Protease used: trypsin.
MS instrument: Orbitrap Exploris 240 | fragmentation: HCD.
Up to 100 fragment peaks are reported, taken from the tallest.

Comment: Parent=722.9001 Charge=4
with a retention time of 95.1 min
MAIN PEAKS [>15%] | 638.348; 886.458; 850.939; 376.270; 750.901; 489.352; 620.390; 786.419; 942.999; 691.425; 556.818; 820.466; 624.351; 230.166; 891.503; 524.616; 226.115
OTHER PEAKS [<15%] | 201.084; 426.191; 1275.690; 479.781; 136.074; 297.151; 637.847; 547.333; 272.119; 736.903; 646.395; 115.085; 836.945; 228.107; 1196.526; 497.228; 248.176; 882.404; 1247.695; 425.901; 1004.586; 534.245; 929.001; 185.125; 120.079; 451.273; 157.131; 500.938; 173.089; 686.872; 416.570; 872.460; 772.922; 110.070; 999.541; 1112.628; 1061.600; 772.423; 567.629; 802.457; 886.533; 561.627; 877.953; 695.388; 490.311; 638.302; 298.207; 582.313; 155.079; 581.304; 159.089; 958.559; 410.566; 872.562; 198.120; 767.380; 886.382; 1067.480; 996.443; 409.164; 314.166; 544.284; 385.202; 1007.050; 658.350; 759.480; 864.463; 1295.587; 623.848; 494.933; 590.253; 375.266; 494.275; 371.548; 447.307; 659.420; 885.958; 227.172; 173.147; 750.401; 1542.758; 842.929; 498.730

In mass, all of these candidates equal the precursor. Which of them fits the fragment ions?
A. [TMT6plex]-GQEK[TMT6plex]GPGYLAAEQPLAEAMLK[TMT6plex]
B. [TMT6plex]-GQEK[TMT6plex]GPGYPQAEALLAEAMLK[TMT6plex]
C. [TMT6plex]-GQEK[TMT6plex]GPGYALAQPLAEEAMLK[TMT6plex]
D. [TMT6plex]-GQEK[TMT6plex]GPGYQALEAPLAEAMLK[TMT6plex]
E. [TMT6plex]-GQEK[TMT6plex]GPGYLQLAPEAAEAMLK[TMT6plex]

Which one? B, [TMT6plex]-GQEK[TMT6plex]GPGYPQAEALLAEAMLK[TMT6plex]. Count of matched b and y ions: 17 for A, 22 for B, 13 for C, 17 for D and 15 for E.

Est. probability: 0.99
Matched peaks:
638.348: b8 2+
886.458: b13 2+
850.939: b12 2+
376.270: y1
750.901: b10 2+
489.352: y2
620.390: y3
786.419: b11 2+
942.999: b14 2+
691.425: y4
556.818: b7 2+
820.466: y5
230.166: tag ion
891.503: y6
226.115: PQ internal
201.084: AE internal
426.191: PQAE internal
1275.690: b8
479.781: b5 2+
136.074: Imm-Y
297.151: PQA internal
272.119: AEA internal
497.228: PQAEA internal
1247.695: a8
1004.586: y7
185.125: AL internal
451.273: b4 2+
157.131: AL-CO internal
173.089: AE-CO internal
686.872: b9 2+
999.541: b15 2+
1112.628: b7
802.457: y5-H2O
877.953: b13-NH3 2+
298.207: ALL internal
155.079: GP internal
958.559: b5
198.120: PQ-CO internal
314.166: EAL internal
544.284: b3
385.202: AEAL internal
227.172: LL internal
750.401: y12-NH3 2+